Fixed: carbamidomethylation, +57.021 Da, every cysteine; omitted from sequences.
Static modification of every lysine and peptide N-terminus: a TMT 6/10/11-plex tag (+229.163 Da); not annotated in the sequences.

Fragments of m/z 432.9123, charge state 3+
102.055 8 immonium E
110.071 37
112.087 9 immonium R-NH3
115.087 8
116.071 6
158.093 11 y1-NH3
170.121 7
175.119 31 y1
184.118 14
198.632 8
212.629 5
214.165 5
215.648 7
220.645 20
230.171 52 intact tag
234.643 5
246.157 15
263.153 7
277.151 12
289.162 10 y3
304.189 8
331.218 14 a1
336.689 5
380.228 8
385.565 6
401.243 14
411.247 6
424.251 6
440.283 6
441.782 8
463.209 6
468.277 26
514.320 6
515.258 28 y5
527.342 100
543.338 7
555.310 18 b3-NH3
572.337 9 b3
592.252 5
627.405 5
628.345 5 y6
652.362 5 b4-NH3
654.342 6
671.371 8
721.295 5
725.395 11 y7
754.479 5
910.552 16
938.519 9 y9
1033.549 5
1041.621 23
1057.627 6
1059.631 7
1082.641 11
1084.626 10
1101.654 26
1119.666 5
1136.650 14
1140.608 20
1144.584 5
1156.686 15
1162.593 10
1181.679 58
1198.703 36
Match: EGRPLPEGGR (0.99)
Formula: C52[13C]4H94N17[15N]O17 | Monoisotopic mass: 1295.7149 Da | Error: +0.1 ppm | Intensity explained: 25% | Cleavages seen: 6 of 9 | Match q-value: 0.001 | Protein: Transcription factor SOX-9 (SOX9, P48436) | Position in protein: 255-264 | Organism: Homo sapiens

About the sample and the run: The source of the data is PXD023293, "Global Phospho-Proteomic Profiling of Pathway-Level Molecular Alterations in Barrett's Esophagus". Taxonomy: Homo sapiens. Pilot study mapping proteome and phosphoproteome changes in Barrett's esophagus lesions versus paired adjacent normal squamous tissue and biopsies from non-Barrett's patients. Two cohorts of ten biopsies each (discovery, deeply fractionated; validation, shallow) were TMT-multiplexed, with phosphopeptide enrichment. The sample: material: esophageal biopsy; multiplexed: Barrett's esophagus, paired adjacent normal and non-Barrett's control biopsies. Protease: trypsin. MS used: Q Exactive HF-X. Where isotope peaks gave a fragment's charge, it was converted to its singly charged m/z.